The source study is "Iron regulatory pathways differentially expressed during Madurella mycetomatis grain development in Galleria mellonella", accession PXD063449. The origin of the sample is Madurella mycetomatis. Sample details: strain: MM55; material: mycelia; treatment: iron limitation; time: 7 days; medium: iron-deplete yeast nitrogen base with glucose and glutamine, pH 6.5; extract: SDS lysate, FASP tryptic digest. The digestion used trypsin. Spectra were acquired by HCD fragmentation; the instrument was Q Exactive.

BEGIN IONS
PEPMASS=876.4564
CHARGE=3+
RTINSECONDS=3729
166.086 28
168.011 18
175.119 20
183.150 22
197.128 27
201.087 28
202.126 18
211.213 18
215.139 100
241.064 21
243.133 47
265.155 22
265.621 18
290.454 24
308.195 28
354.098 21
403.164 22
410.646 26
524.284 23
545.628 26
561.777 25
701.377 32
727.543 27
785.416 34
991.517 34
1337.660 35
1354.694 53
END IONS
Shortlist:
#1 EIAEVSRPNTKEPPILIDSDGTVF | 60%
Neutral mass: 2626.347 Da
Identified fragments:
* 166.086 = y1+
* 201.087 = internal AE
* 215.139 = a2+
* 243.133 = b2+
* 265.155 = y2+
* 308.195 = internal PPI
* 785.416 = b7+
* 991.517 = y18-NH3++
* 1337.660 = b12-NH3+
* 1354.694 = b12+